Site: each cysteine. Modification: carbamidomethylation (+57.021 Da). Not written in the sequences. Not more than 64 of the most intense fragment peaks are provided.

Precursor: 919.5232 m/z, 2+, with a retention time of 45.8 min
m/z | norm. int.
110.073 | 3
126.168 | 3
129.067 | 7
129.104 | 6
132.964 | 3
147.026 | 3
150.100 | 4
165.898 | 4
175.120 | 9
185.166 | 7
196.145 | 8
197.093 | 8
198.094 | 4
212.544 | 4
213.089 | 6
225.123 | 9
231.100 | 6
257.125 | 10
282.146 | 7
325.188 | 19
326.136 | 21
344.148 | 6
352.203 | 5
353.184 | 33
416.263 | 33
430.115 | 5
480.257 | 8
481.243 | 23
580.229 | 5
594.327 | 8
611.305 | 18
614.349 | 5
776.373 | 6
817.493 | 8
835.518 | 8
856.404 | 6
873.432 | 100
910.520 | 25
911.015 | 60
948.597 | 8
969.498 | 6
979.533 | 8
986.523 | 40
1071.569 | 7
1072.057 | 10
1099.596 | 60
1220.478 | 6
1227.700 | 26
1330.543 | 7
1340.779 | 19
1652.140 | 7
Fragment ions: 129.07 internal-GA | 175.12 y1 | 225.12 b2-NH3 | 257.13 internal-GAQ | 282.15 b3-NH3 | 352.20 b4-H2O | 353.18 b4-NH3 | 416.26 y3 | 480.26 b5-H2O | 481.24 b5-NH3 | 594.33 b6-NH3 | 614.35 y10^2+ | 776.37 y6 | 835.52 b8-NH3 | 856.40 y7-NH3 | 873.43 y7 | 910.52 parent-H2O^2+ | 911.02 parent-NH3^2+ | 948.60 b9-NH3 | 969.50 y8-NH3 | 986.52 y8 | 1099.60 y9 | 1227.70 y10 | 1340.78 y11
Candidates:
- QIGAQLKLLPMNDQIR (firm, 99%)
PTMs: none; Chemical formula: C80H140N24O23S; Theoretical neutral mass: 1837.0244 Da; Error: +4.1 ppm; Share of listed intensity explained: 73%; From protein: Uracil phosphoribosyltransferase homolog (UPRT, Q96BW1); Precursor neutral mass: 1837.032 Da; Residues the ladder does not order: Q1-Q5, M11-D13, Q14-I15

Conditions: Species: Homo sapiens. Protein digestion was performed with trypsin. Which fragmentation method? HCD.